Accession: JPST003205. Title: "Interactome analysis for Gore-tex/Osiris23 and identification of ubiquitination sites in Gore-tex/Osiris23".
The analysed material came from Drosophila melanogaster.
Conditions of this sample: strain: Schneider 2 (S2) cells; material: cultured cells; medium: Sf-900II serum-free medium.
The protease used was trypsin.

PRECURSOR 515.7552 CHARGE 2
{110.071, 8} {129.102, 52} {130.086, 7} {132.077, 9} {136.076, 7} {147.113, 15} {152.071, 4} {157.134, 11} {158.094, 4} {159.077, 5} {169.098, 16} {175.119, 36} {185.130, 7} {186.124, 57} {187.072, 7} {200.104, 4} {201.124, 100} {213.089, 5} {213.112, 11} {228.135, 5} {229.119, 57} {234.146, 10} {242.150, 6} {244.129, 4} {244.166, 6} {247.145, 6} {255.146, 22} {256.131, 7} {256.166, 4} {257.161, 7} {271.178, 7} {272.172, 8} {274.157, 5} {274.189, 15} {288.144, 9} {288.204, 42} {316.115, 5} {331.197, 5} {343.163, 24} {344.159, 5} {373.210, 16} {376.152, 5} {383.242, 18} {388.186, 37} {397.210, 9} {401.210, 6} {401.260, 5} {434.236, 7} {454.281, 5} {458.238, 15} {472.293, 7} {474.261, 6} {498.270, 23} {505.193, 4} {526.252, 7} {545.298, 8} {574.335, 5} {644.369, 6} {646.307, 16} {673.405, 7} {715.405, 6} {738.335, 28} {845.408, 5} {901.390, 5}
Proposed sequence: ADEAVATPEK, 90%
Chemical formula: C43H71N11O18; Calculated mass: 1029.4979 Da; Error: -1.9 ppm; Explained intensity: 15%; Cleavages seen: 7 of 9; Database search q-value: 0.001; Protein: Anon1A4 (Df31, O16043); Protein positions: 150-159; Neutral mass: 1029.496 Da; Order not shown by the fragments: A1-D2, P8-E9
Matched peaks:
129.10 y1-18
130.09 y1-17
147.11 y1
159.08 a2
187.07 b2
316.12 b3
373.21 y3
474.26 y4
545.30 y5
644.37 y6
715.41 y7